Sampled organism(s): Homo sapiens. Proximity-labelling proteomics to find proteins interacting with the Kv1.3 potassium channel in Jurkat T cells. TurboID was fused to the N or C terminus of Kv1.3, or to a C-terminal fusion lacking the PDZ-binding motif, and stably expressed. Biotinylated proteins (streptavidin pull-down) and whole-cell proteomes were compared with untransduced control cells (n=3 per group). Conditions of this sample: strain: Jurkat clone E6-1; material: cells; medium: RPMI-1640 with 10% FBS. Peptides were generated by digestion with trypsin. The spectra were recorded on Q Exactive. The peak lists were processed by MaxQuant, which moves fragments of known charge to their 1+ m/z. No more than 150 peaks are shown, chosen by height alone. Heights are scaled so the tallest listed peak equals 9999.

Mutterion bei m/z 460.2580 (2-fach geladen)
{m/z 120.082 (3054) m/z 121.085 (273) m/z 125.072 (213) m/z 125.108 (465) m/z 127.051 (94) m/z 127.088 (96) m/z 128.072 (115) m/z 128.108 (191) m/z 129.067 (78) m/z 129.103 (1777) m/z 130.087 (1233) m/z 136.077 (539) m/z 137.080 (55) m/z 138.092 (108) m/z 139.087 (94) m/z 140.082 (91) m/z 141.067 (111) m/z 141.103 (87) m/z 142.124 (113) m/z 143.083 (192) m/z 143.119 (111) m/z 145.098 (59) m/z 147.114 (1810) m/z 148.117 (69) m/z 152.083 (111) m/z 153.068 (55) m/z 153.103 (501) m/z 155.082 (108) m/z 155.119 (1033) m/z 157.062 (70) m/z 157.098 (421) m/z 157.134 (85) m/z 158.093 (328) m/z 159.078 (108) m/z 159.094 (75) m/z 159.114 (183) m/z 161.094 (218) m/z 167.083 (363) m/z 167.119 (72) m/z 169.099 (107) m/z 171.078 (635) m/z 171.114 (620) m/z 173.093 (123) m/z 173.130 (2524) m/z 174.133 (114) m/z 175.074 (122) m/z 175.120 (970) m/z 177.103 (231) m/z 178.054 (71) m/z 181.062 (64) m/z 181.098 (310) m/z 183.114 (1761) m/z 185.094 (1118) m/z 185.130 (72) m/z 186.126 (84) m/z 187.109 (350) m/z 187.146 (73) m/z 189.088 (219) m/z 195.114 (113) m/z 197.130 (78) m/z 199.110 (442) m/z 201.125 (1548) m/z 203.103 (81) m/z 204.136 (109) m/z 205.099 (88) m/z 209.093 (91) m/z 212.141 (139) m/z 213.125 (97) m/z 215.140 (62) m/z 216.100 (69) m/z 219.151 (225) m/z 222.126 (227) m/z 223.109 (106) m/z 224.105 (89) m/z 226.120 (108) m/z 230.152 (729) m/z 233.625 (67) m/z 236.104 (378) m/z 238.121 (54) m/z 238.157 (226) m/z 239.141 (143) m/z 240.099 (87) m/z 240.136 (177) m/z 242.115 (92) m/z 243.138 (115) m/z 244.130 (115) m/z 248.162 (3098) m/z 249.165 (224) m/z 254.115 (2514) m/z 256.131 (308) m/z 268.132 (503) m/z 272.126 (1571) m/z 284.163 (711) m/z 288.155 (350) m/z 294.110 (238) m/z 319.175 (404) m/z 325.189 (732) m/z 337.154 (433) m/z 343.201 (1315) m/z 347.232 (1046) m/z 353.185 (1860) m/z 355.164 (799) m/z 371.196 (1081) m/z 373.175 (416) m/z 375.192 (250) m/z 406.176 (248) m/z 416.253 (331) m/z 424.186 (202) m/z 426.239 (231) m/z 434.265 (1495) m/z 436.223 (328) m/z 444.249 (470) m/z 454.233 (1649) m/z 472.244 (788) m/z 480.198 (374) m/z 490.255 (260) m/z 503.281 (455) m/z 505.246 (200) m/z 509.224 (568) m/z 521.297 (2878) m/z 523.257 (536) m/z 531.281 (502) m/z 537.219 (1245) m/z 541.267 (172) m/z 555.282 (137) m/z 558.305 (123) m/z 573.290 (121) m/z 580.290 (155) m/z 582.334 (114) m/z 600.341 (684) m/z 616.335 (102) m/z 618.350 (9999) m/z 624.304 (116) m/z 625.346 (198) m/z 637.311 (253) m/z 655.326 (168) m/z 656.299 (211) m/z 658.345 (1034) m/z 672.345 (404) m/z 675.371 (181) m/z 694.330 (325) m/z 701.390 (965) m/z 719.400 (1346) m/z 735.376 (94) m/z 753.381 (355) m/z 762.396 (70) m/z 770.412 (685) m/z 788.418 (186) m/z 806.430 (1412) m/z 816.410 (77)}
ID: LSTPSSVTK
Assignment confidence: secure
Molecular formula: C39H70N10O15
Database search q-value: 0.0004
Protein's organism: Homo sapiens
Order taken from the database: none
Peak labels: {"129.10": "y1-H2O", "130.09": "y1-NH3", "147.11": "y1", "148.12": "y1 isotope", "157.06": "int. SS-H2O", "157.10": "int. PS-CO", "159.11": "int. SV-CO", "161.09": "int. ST-CO", "167.08": "int. PS-H2O", "169.10": "int. SV-H2O", "171.08": "int. ST-H2O", "171.11": "int. TP-CO", "173.13": "a2", "174.13": "a2 isotope", "175.07": "int. SS", "181.10": "int. TP-H2O", "183.11": "b2-H2O", "185.09": "int. PS", "187.11": "int. SV", "189.09": "int. ST", "199.11": "int. TP", "201.13": "b2", "230.15": "y2-H2O", "248.16": "y2", "249.17": "y2 isotope", "254.12": "int. PSS-H2O", "272.13": "int. PSS", "284.16": "b3-H2O", "288.16": "int. SVT", "347.23": "y3", "371.20": "int. PSSV", "373.18": "int. STPS", "375.19": "int. SSVT", "416.25": "y4-H2O", "434.27": "y4", "472.24": "int. PSSVT", "503.28": "y5-H2O", "521.30": "y5", "555.28": "b6-H2O", "573.29": "b6", "600.34": "y6-H2O", "618.35": "y6", "701.39": "y7-H2O", "719.40": "y7", "788.42": "y8-H2O", "806.43": "y8"}